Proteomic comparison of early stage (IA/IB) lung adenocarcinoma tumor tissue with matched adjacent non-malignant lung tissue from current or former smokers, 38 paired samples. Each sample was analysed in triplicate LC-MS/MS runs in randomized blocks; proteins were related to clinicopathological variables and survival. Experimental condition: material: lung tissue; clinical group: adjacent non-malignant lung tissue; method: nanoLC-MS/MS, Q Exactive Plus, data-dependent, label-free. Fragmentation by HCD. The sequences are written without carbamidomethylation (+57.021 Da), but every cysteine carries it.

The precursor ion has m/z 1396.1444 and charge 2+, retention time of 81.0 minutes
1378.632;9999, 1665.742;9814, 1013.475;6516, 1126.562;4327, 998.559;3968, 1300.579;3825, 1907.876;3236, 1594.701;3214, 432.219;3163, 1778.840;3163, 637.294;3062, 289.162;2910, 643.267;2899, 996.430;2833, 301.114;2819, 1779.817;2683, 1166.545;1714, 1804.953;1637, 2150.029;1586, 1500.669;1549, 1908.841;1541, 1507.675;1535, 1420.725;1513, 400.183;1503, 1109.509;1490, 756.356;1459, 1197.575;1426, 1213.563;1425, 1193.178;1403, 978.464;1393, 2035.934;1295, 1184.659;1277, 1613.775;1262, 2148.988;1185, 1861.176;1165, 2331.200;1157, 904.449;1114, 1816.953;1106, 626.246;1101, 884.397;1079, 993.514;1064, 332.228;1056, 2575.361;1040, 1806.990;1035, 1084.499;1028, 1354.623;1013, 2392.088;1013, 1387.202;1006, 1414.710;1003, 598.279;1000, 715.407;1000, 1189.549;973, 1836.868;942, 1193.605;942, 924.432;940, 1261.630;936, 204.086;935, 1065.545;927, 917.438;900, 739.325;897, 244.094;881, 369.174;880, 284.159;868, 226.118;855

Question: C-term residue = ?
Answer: Phenylalanine [F].

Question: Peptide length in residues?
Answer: 25 residues.

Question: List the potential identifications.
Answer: NADVNELQEIASEPDSTHVYNVAEF, probability 99%

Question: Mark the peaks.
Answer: 244.094 int(NE), 301.114 b3, 400.183 b4, 626.246 b6-NH3, 637.294 int(PDSTHV), 643.267 b6, 739.325 b7-NH3, 756.356 b7, 884.397 b8, 978.464 y8, 996.430 b9-NH3, 1109.509 b10-NH3, 1166.545 y10, 1197.575 b11, 1213.563 b22++, 1378.632 y12, 1507.675 y13, 1594.701 y14, 1665.742 y15, 1778.840 y16, 1907.876 y17, 2035.934 y18, 2148.988 y19, 2392.088 y21

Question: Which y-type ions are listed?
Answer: y8, y10, y12, y13, y14, y15, y16, y17, y18, y19 and y21.

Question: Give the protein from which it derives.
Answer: Collagen alpha-1(XIV) chain (COL14A1, Q05707), residues 296 to 320.

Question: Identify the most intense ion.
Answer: The signal at m/z 1378.632 is annotated y12: the last 12 residues (PDSTHVYNVAEF), charge 1+.